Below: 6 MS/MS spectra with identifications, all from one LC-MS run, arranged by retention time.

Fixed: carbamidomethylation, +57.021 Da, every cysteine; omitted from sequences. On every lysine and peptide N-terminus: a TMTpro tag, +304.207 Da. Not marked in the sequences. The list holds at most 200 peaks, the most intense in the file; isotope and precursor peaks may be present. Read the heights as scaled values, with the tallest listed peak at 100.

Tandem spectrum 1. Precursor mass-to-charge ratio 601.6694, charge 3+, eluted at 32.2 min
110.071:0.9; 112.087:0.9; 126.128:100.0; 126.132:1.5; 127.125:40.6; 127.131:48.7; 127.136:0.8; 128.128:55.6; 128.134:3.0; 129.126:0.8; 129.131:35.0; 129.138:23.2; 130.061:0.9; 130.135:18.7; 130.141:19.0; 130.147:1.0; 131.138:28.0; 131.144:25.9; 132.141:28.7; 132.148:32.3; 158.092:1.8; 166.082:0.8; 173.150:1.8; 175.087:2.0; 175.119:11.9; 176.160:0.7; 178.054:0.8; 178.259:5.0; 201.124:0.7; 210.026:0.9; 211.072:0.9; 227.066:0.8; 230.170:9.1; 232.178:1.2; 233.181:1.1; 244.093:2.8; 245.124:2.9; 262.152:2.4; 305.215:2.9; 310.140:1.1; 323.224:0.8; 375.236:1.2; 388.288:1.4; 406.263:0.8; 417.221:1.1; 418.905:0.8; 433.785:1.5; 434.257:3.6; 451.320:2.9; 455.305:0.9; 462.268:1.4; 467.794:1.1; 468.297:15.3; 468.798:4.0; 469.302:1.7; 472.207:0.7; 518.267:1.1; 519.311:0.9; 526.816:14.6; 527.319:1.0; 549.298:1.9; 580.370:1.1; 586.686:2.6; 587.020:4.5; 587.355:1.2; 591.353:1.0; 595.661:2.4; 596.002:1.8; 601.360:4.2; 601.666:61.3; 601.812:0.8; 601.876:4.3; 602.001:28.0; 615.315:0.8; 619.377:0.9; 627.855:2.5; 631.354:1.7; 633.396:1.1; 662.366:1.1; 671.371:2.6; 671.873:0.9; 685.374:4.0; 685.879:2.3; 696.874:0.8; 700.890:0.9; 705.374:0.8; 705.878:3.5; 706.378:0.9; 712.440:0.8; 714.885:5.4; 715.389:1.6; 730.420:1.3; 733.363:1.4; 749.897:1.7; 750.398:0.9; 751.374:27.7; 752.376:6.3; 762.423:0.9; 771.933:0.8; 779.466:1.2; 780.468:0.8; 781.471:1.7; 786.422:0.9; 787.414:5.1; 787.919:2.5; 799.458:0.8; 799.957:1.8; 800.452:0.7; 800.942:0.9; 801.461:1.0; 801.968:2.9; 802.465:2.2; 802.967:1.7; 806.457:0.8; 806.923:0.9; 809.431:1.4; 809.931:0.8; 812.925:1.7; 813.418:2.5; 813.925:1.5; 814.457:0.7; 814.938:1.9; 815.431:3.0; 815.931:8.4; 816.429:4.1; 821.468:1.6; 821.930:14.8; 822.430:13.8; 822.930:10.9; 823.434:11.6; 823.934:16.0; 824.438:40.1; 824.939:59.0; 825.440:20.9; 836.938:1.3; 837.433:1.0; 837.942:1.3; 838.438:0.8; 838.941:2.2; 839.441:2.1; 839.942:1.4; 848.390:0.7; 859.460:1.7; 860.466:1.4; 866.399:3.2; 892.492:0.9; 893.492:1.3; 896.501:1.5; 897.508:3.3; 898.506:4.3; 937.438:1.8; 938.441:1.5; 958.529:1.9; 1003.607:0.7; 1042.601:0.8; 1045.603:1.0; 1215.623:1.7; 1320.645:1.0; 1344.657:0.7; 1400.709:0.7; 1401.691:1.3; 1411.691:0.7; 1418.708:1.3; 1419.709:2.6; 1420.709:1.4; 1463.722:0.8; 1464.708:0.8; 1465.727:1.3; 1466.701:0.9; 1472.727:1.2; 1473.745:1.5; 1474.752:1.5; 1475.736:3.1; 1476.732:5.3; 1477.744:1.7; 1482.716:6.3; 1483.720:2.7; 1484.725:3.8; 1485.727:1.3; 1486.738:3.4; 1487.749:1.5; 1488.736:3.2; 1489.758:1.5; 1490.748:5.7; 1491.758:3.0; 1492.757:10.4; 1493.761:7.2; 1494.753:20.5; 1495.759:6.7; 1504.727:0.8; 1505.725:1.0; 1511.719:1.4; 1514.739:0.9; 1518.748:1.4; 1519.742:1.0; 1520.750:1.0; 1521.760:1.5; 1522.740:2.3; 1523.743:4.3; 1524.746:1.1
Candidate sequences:
#1 EKADW(ox)SSLSR: strong
Theoretical neutral mass: 1801.9820 Da
Backbone bonds with an ion: 9 of 9
Source protein: Cytochrome c oxidase subunit 4 isoform 1, mitochondrial (Cox4i1, P19783)
Order taken from the database: none
What each peak is: 112.087 R-NH3 immonium; 126.128 tag reporter; 126.132 tag reporter; 127.125 tag reporter; 127.131 tag reporter; 127.136 tag reporter; 128.128 tag reporter; 128.134 tag reporter; 129.126 tag reporter; 129.131 tag reporter; 129.138 tag reporter; 130.135 tag reporter; 130.141 tag reporter; 130.147 tag reporter; 131.138 tag reporter; 131.144 tag reporter; 132.141 tag reporter; 132.148 tag reporter; 158.092 y1-NH3; 175.119 y1; 245.124 y2-NH3; 262.152 y2; 305.215 tag ion; 375.236 y3; 406.263 a1; 433.785 b2++; 434.257 b1; 462.268 y4; 526.816 b4++; 527.319 b4++ M+1; 549.298 y5; 595.661 parent-H2O+++; 601.666 parent+++; 602.001 parent+++ M+1; 619.377 int. KAD; 627.855 b5++; 662.366 b6-H2O++; 671.371 b6++; 671.873 b6++ M+1; 685.374 y9++; 685.879 y9++ M+1; 705.878 b7-H2O++; 706.378 b7-H2O++ M+1; 714.885 b7++; 715.389 b7++ M+1; 733.363 y6-H2O; 751.374 y6; 752.376 y6 M+1; 762.423 b8-H2O++; 814.938 b9++; 848.390 y7-H2O; 866.399 y7; 937.438 y8; 938.441 y8 M+1

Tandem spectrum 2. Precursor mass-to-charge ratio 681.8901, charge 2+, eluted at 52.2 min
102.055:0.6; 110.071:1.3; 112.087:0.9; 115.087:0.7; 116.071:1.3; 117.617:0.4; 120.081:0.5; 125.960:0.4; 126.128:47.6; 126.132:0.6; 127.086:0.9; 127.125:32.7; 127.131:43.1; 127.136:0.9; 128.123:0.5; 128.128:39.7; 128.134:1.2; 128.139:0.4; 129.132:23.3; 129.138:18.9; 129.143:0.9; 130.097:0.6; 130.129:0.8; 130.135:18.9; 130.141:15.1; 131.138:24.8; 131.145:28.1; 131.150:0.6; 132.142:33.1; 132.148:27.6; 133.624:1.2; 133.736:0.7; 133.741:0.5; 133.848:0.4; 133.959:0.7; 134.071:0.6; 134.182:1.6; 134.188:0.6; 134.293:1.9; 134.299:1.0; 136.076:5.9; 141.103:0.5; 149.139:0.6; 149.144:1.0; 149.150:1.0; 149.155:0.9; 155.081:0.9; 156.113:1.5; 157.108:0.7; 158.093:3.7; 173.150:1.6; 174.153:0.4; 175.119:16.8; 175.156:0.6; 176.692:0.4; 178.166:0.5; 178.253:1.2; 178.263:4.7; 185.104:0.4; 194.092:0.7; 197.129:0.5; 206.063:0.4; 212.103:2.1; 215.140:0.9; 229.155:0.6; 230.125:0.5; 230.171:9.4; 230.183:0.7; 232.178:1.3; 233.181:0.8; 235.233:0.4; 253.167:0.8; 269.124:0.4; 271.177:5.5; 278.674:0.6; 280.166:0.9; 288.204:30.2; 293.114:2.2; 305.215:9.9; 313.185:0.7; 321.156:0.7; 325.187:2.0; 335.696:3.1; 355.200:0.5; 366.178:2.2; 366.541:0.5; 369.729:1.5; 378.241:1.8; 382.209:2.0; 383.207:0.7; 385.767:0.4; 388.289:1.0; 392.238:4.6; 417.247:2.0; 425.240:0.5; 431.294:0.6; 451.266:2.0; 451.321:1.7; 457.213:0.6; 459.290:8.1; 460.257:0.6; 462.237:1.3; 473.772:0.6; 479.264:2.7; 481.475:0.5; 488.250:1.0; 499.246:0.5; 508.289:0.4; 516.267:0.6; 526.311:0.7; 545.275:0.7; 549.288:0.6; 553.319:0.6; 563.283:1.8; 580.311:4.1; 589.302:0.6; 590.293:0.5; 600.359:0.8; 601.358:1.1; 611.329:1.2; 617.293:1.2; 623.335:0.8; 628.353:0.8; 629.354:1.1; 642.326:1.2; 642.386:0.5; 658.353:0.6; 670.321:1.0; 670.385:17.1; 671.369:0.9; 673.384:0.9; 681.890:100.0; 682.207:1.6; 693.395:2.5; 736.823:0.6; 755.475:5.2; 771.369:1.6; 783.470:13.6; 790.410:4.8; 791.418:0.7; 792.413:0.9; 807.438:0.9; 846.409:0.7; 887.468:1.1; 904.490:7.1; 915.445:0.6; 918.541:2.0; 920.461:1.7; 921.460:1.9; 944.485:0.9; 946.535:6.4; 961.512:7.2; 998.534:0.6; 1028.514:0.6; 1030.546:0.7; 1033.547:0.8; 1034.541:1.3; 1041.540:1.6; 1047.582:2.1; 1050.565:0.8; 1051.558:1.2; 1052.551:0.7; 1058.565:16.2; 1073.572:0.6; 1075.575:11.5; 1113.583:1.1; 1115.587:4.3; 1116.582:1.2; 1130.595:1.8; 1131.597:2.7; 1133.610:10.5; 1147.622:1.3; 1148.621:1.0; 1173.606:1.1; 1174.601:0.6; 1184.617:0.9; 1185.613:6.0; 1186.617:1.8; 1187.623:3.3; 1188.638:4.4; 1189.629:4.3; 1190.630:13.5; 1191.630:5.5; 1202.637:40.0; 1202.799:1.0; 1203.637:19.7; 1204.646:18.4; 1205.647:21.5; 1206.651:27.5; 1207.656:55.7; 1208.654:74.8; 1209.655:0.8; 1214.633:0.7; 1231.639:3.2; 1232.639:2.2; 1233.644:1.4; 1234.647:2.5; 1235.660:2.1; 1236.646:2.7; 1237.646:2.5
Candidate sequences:
#1 PGPNIYELR: very strong
Theoretical neutral mass: 1361.7628 Da
Backbone bonds with an ion: 8 of 8
Order taken from the database: none
What each peak is: 102.055 E immonium; 112.087 R-NH3 immonium; 126.128 tag reporter; 126.132 tag reporter; 127.125 tag reporter; 127.131 tag reporter; 127.136 tag reporter; 128.123 tag reporter; 128.128 tag reporter; 128.134 tag reporter; 128.139 tag reporter; 129.132 tag reporter; 129.138 tag reporter; 129.143 tag reporter; 130.129 tag reporter; 130.135 tag reporter; 130.141 tag reporter; 131.138 tag reporter; 131.145 tag reporter; 131.150 tag reporter; 132.142 tag reporter; 132.148 tag reporter; 136.076 Y immonium; 157.108 y1-H2O; 158.093 y1-NH3; 175.119 y1; 269.124 int. GPN; 271.177 y2-NH3; 288.204 y2; 305.215 tag ion; 325.187 int. PNI; 382.209 int. GPNI; 417.247 y3; 431.294 a2; 459.290 b2; 488.250 int. PNIY; 563.283 y4-NH3; 580.311 y4; 617.293 int. PNIYE; 670.385 b4; 673.384 parent-NH3++; 681.890 parent++; 693.395 y5; 755.475 a5; 783.470 b5; 790.410 y6-NH3; 791.418 y6-NH3 M+1; 807.438 y6; 887.468 y7-NH3; 904.490 y7; 918.541 a6; 944.485 y8-NH3; 946.535 b6; 961.512 y8; 1047.582 a7; 1075.575 b7

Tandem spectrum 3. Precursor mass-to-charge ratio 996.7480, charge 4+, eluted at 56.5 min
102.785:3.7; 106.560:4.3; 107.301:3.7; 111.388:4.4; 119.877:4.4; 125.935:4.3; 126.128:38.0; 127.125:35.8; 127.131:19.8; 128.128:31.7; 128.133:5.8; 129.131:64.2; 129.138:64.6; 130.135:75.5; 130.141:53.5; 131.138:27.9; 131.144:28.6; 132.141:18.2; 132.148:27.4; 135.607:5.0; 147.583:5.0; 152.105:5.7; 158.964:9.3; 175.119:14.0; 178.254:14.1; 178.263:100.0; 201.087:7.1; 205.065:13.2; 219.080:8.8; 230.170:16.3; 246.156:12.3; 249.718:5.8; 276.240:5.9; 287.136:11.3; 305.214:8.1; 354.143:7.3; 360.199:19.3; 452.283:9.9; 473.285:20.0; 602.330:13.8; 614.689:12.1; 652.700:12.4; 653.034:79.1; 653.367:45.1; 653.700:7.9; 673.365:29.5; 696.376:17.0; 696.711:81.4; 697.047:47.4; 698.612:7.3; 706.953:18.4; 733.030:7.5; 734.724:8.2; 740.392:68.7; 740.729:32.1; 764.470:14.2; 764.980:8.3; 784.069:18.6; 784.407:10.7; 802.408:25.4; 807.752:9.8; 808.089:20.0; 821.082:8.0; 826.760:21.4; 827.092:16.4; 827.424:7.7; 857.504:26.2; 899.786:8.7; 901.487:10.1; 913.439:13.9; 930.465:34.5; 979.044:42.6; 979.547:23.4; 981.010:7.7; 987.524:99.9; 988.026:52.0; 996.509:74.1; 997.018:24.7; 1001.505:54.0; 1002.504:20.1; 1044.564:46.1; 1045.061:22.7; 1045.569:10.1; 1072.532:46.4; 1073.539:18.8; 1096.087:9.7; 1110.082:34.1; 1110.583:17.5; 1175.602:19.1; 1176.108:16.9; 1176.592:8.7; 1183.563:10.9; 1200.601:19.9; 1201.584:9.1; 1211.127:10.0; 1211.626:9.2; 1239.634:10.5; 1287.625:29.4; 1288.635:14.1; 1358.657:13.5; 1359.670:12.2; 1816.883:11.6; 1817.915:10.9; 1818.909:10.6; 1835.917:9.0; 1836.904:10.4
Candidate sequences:
#1 KKQDDADQDMMMAGM(ox)ASQAAQEAELNAR at M+1: very strong
Theoretical neutral mass: 3981.9474 Da
Backbone bonds with an ion: 23 of 27
Source protein: Laminin subunit gamma-1 (Lamc1, F8VQJ3)
Order taken from the database: K1-D4, A6-D7
What each peak is: 126.128 tag reporter; 127.125 tag reporter; 127.131 tag reporter; 128.128 tag reporter; 128.133 tag reporter; 129.131 tag reporter; 129.138 tag reporter; 130.135 tag reporter; 130.141 tag reporter; 131.138 tag reporter; 131.144 tag reporter; 132.141 tag reporter; 132.148 tag reporter; 175.119 y1; 201.087 int. EA; 205.065 int. GM(ox); 219.080 int. M(ox)A; 246.156 y2; 287.136 int. ASQ; 305.214 tag ion; 360.199 y3; 473.285 y4; 602.330 y5; 614.689 b8+++; 653.034 b9+++; 653.367 b9+++ M+1; 653.700 b9+++ M+2; 673.365 y6; 696.711 b10+++; 697.047 b10+++ M+1; 706.953 b4++; 740.392 b11+++; 740.729 b11+++ M+1; 764.470 b5++; 784.069 b12+++; 784.407 b12+++ M+1; 802.408 y7; 807.752 b13+++; 808.089 b13+++ M+1; 826.760 b14+++; 827.092 b14+++ M+1; 827.424 b14+++ M+2; 857.504 b7++; 913.439 y8-NH3; 930.465 y8; 979.044 b9++; 979.547 b9++ M+1; 1001.505 y9; 1002.504 y9 M+1; 1044.564 b10++; 1045.061 b10++ M+1; 1045.569 b10++ M+2; 1072.532 y10; 1073.539 y10 M+1; 1110.082 b11++; 1110.583 b11++ M+1; 1175.602 b12++; 1176.108 b12++ M+1; 1183.563 y11-NH3; 1200.601 y11; 1211.127 b13++; 1211.626 b13++ M+1; 1239.634 b14++; 1287.625 y12; 1288.635 y12 M+1; 1358.657 y13; 1359.670 y13 M+1

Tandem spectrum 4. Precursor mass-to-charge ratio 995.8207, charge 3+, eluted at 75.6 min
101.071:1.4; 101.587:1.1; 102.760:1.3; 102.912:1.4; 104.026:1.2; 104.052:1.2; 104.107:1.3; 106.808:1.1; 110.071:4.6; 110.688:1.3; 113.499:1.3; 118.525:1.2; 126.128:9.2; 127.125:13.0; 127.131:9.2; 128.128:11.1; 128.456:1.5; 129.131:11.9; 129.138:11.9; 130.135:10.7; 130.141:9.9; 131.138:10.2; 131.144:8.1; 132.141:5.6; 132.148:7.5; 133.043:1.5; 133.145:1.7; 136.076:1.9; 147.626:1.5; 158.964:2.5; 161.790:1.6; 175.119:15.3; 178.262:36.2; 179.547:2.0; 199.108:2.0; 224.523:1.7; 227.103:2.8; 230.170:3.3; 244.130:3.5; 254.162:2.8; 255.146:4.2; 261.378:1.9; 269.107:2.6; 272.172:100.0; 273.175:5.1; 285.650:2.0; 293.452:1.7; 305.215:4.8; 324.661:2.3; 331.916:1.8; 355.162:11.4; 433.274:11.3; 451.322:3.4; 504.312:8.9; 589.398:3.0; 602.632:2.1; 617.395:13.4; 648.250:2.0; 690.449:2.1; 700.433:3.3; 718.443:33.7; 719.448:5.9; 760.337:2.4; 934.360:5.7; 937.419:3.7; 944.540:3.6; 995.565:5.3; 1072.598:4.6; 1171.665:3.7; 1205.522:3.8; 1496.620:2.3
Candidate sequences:
#1 QALTPEQVSFCTIHMQQYMDPR at M+1: very strong
Theoretical neutral mass: 2983.4315 Da
Backbone bonds with an ion: 11 of 21
Source protein: Spectrin alpha chain, erythrocytic 1 (Spta1, P08032)
Order taken from the database: P5-E6, S9-I13, H14-M15, Q16-D20
What each peak is: 101.071 Q immonium; 104.052 M immonium; 110.071 H immonium; 126.128 tag reporter; 127.125 tag reporter; 127.131 tag reporter; 128.128 tag reporter; 129.131 tag reporter; 129.138 tag reporter; 130.135 tag reporter; 130.141 tag reporter; 131.138 tag reporter; 131.144 tag reporter; 132.141 tag reporter; 132.148 tag reporter; 133.043 C(cam) immonium; 133.145 tag reporter; 136.076 Y immonium; 175.119 y1; 199.108 int. TP; 227.103 int. PE; 254.162 y2-H2O; 255.146 y2-NH3; 269.107 int. HM; 272.172 y2; 273.175 y2 M+1; 305.215 tag ion; 355.162 int. PEQ; 433.274 b1; 504.312 b2; 589.398 a3; 617.395 b3; 690.449 a4; 700.433 b4-H2O; 718.443 b4; 719.448 b4 M+1; 937.419 y7; 944.540 b6; 1072.598 b7; 1171.665 b8; 1205.522 y9

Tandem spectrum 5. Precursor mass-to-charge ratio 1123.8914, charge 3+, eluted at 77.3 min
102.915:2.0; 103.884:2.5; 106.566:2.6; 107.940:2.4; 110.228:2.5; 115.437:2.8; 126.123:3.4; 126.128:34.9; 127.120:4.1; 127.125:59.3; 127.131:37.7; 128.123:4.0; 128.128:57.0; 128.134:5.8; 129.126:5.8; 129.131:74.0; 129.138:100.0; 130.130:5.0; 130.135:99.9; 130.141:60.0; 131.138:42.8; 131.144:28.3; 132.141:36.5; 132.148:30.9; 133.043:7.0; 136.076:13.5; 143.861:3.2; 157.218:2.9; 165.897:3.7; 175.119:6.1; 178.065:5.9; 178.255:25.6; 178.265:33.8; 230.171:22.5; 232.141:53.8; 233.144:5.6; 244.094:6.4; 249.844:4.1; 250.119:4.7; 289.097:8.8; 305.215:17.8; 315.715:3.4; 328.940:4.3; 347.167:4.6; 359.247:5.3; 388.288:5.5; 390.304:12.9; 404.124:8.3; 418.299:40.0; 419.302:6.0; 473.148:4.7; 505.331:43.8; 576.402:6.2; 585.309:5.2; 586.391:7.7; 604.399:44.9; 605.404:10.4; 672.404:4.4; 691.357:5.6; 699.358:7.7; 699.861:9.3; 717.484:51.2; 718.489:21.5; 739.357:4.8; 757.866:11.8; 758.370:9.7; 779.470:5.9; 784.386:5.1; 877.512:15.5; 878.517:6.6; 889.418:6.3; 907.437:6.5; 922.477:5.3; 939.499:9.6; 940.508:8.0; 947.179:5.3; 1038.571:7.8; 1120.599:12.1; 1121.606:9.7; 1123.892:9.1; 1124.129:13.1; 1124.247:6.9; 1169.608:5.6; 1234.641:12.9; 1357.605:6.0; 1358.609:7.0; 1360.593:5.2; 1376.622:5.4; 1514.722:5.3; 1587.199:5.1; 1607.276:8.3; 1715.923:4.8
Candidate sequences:
#1 LSVLCQDNYLTQDSEEMVCKDGR at M+1: very strong
Theoretical neutral mass: 3367.6344 Da
Backbone bonds with an ion: 15 of 22
Source protein: Complement factor H (Cfh, P06909)
Order taken from the database: Q6-D7, Y9-D13, S14-E16
What each peak is: 126.123 tag reporter; 126.128 tag reporter; 127.120 tag reporter; 127.125 tag reporter; 127.131 tag reporter; 128.123 tag reporter; 128.128 tag reporter; 128.134 tag reporter; 129.126 tag reporter; 129.131 tag reporter; 129.138 tag reporter; 130.130 tag reporter; 130.135 tag reporter; 130.141 tag reporter; 131.138 tag reporter; 131.144 tag reporter; 132.141 tag reporter; 132.148 tag reporter; 133.043 C(cam) immonium; 136.076 Y immonium; 175.119 y1; 232.141 y2; 233.144 y2 M+1; 244.094 int. QD; 289.097 int. CQ; 305.215 tag ion; 347.167 y3; 390.304 a1; 404.124 int. CQD; 418.299 b1; 419.302 b1 M+1; 505.331 b2; 576.402 a3; 585.309 y7++; 586.391 b3-H2O; 604.399 b3; 605.404 b3 M+1; 717.484 b4; 718.489 b4 M+1; 757.866 y10++; 758.370 y10++ M+1; 779.470 y4; 877.512 b5; 878.517 b5 M+1; 922.477 y5-NH3; 939.499 y5; 940.508 y5 M+1; 1038.571 y6; 1120.599 b7; 1121.606 b7 M+1; 1169.608 y7; 1234.641 b8; 1514.722 y10

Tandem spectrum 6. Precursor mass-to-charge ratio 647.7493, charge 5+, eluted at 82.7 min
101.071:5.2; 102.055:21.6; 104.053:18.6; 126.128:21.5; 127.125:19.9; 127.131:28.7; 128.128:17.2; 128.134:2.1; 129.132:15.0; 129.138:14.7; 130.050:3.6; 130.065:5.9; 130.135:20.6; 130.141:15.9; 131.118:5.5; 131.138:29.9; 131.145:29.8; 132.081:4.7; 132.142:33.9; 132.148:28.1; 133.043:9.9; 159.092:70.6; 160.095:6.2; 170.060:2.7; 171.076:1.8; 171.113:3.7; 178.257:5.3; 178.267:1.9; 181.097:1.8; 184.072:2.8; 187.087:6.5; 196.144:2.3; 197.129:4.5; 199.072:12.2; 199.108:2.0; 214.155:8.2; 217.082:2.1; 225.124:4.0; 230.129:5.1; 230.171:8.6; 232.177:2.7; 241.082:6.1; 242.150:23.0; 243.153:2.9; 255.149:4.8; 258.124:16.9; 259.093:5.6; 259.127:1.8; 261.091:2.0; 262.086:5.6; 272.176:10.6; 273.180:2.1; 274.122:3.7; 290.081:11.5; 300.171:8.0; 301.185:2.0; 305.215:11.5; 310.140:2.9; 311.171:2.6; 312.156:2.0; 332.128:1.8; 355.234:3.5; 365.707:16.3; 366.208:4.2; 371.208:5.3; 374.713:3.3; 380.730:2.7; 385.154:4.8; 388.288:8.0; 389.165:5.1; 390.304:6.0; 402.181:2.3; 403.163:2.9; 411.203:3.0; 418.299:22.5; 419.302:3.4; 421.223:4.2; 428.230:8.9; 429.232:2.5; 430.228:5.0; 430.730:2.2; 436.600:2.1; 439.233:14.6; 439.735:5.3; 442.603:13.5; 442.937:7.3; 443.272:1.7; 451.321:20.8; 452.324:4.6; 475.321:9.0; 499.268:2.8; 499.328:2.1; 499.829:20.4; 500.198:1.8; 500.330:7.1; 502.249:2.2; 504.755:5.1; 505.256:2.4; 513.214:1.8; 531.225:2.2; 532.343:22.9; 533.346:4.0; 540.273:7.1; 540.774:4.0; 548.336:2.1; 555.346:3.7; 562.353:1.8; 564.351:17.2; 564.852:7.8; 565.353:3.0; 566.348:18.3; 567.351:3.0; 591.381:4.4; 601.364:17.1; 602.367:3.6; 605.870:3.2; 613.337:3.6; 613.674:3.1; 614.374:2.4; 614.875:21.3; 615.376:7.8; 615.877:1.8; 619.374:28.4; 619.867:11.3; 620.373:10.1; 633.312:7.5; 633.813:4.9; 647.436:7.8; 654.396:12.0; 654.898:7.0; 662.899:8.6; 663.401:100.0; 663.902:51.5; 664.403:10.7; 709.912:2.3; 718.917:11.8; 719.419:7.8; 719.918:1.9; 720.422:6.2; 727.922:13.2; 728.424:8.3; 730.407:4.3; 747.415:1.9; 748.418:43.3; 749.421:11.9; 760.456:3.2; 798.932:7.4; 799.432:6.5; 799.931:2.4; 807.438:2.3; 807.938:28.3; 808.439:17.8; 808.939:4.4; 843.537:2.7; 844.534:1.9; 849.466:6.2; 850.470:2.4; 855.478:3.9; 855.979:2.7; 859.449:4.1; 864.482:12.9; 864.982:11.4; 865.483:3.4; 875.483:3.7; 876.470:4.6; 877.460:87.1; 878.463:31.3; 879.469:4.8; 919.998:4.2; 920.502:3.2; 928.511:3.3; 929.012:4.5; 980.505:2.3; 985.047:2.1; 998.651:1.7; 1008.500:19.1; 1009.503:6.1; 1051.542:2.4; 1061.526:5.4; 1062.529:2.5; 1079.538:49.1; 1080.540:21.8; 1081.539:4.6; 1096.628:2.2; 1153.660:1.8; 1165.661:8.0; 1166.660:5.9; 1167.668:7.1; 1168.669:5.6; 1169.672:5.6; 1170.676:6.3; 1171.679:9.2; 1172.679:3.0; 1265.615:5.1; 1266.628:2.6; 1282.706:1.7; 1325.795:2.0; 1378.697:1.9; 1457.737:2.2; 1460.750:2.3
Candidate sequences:
#1 IGGSEEMAWLQICEPTEKDK at M+1: very strong
Theoretical neutral mass: 3232.6930 Da
Backbone bonds with an ion: 19 of 19
Source protein: Myomesin 2 (Myom2, Q14BI5)
Order taken from the database: none
What each peak is: 101.071 Q immonium; 102.055 E immonium; 104.053 M immonium; 126.128 tag reporter; 127.125 tag reporter; 127.131 tag reporter; 128.128 tag reporter; 128.134 tag reporter; 129.132 tag reporter; 129.138 tag reporter; 130.135 tag reporter; 130.141 tag reporter; 131.138 tag reporter; 131.145 tag reporter; 132.142 tag reporter; 132.148 tag reporter; 133.043 C(cam) immonium; 159.092 W immonium; 160.095 W immonium M+1; 171.113 int. PT-CO; 181.097 int. PT-H2O; 199.072 int. SE-H2O; 199.108 int. PT; 214.155 int. LQ-CO; 217.082 int. SE; 230.129 int. AW-CO; 241.082 int. EE-H2O; 242.150 int. LQ; 243.153 int. LQ M+1; 258.124 int. AW; 259.093 int. EE; 259.127 int. AW M+1; 261.091 int. EM; 262.086 int. CE-CO; 272.176 int. WL-CO; 273.180 int. WL-CO M+1; 274.122 int. IC; 290.081 int. CE; 300.171 int. WL; 305.215 tag ion; 332.128 int. EMA; 355.234 int. LQI; 371.208 int. AWL; 385.154 int. ICE-H2O; 389.165 int. MAW; 390.304 a1; 402.181 int. QIC; 403.163 int. ICE; 418.299 b1; 419.302 b1 M+1; 428.230 int. WLQ; 429.232 int. WLQ M+1; 442.603 y6+++; 442.937 y6+++ M+1; 443.272 y6+++ M+2; 451.321 y1; 452.324 y1 M+1; 475.321 b2; 499.268 int. AWLQ; 499.829 y3++; 500.330 y3++ M+1; 502.249 int. MAWL; 531.225 int. QICE; 532.343 b3; 533.346 b3 M+1; 548.336 y2-H2O; 555.346 y4-H2O++; 562.353 int. EK; 564.351 y4++; 564.852 y4++ M+1; 565.353 y4++ M+2; 566.348 y2; 567.351 y2 M+1; 591.381 a4; 601.364 b4-H2O; 602.367 b4-H2O M+1; 605.870 y5-H2O++; 614.875 y5++; 615.376 y5++ M+1; 615.877 y5++ M+2; 619.374 b4; 620.373 b4 M+1; 654.396 y6-H2O++; 654.898 y6-H2O++ M+1; 663.401 y6++; 663.902 y6++ M+1; 664.403 y6++ M+2; 718.917 y7-H2O++; 719.419 y7-H2O++ M+1; 719.918 y7-H2O++ M+2; 720.422 a5; 727.922 y7++; 728.424 y7++ M+1; 730.407 b5-H2O; 748.418 b5; 749.421 b5 M+1; 760.456 int. PTEK; 798.932 y8-H2O++; 799.432 y8-H2O++ M+1; 799.931 y8-H2O++ M+2; 807.938 y8++; 808.439 y8++ M+1; 808.939 y8++ M+2; 849.466 a6; 850.470 a6 M+1; 855.478 y9-H2O++; 855.979 y9-H2O++ M+1; 859.449 b6-H2O; 864.482 y9++; 864.982 y9++ M+1; 865.483 y9++ M+2; 875.483 int. PTEKD; 877.460 b6; 878.463 b6 M+1; 879.469 b6 M+2; 919.998 y10-NH3++; 920.502 y10-NH3++ M+1; 928.511 y10++; 929.012 y10++ M+1; 980.505 a7; 985.047 y11++; 998.651 y3; 1008.500 b7; 1009.503 b7 M+1; 1051.542 a8; 1061.526 b8-H2O; 1062.529 b8-H2O M+1; 1079.538 b8; 1080.540 b8 M+1; 1081.539 b8 M+2; 1265.615 b9; 1266.628 b9 M+1; 1325.795 y6; 1378.697 b10

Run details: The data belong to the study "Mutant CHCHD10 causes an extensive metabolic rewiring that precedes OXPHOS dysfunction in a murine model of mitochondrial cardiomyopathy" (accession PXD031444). The sample comes from Mus musculus. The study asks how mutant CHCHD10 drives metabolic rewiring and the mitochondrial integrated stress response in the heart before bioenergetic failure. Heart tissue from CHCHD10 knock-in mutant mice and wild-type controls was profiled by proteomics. Experimental condition: material: heart. The digesting enzyme was trypsin. MS2 spectra: HCD, acquired on Orbitrap Fusion Lumos.